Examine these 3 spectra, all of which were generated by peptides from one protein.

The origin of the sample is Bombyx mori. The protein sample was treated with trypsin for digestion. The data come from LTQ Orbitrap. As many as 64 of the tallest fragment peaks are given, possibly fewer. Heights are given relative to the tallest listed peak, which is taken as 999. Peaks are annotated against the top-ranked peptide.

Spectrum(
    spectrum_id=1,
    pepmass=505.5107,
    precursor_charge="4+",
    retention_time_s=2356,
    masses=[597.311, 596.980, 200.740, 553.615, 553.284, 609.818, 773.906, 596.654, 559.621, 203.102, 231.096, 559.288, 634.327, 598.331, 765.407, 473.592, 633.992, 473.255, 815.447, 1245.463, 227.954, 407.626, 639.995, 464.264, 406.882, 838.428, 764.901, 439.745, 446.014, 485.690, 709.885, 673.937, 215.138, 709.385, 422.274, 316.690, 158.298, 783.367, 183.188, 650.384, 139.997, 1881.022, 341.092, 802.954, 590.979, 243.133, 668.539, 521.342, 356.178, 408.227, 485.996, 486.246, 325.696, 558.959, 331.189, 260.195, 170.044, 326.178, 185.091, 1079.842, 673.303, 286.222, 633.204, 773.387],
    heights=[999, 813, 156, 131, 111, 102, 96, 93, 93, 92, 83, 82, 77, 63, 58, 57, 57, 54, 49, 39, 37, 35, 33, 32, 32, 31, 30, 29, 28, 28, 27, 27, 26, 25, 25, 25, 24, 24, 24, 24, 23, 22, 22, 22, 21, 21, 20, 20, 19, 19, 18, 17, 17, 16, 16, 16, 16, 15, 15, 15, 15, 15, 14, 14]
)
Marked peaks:
- 422.27: y3
- 521.34: y4
- 650.38: y5
- 325.70: y5(2+)
- 765.41: y6
- 609.82: y11(2+)
- 406.88: y11(3+)
- 709.39: y13(2+)
- 473.26: y13(3+)
- 773.91: y14(2+)
- 838.43: y15(2+)
- 559.29: y15(3+)
- 596.98: y16(3+)
- 640.00: y17(3+)
- 231.10: b2
- 673.30: b6
- 316.69: y5-H2O(2+)
- 764.90: y14-H2O(2+)
- 203.10: a2
- 473.59: y13(3+) 13C
- 559.62: y15(3+) 13C
- 597.31: y16(3+) 13C
- 709.89: y13(2+) 13C
Proposed sequence: TEIEEAKPN[+0.9840]GALDEVFKK - 90%

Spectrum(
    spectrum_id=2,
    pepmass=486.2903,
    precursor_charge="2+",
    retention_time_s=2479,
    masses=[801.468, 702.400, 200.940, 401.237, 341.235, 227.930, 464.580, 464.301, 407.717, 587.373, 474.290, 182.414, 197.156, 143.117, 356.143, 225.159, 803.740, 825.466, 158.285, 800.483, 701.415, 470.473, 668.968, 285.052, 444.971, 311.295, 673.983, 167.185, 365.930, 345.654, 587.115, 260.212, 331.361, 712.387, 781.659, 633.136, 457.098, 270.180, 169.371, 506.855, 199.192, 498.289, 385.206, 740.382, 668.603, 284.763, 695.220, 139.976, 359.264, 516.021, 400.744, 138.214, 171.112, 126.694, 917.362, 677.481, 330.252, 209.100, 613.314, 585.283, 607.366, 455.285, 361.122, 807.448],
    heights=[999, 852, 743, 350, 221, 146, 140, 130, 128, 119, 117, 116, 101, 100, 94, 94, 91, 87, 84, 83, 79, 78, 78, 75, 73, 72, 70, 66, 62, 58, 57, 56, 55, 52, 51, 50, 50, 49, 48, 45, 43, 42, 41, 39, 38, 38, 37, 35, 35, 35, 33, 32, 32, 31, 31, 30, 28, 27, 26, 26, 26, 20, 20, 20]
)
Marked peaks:
- 359.26: y3
- 474.29: y4
- 587.37: y5
- 702.40: y6
- 801.47: y7
- 401.24: y7(2+)
- 171.11: b2
- 270.18: b3
- 385.21: b4
- 498.29: b5
- 613.31: b6
- 712.39: b7
- 825.47: b8
- 143.12: a2
Proposed sequence: GLVDLN[+0.9840]VLK - 99%

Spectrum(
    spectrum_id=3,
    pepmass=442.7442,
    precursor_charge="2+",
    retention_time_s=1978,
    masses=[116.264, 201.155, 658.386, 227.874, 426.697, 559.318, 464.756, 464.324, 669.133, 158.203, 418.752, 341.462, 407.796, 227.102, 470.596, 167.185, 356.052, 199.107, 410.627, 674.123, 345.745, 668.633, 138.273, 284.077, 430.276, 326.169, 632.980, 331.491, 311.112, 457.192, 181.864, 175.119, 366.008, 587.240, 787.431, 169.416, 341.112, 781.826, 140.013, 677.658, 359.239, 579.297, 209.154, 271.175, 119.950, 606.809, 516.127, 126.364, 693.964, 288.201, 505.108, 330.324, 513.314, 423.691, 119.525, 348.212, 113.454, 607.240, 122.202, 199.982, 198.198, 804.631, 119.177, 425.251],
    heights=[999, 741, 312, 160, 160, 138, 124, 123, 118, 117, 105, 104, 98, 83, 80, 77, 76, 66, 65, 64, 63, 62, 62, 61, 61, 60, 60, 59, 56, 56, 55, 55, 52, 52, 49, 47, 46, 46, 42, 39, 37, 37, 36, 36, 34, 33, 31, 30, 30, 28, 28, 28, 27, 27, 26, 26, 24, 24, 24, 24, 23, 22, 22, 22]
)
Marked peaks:
- 175.12: y1
- 288.20: y2
- 359.24: y3
- 430.28: y4
- 559.32: y5
- 658.39: y6
- 787.43: y7
- 227.10: b2
- 326.17: b3
- 271.18: y2-NH3
- 199.11: a2
Proposed sequence: PEVEAALR - 99%

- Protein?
  27 kDa glycoprotein (Q8T113).

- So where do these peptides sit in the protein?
  PEVEAALR (41-48), GLVDLNVLK (56-64), TEIEEAKPNGALDEVFKK (65-82).

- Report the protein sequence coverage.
  Coverage by residue: 35 of 227 (15%).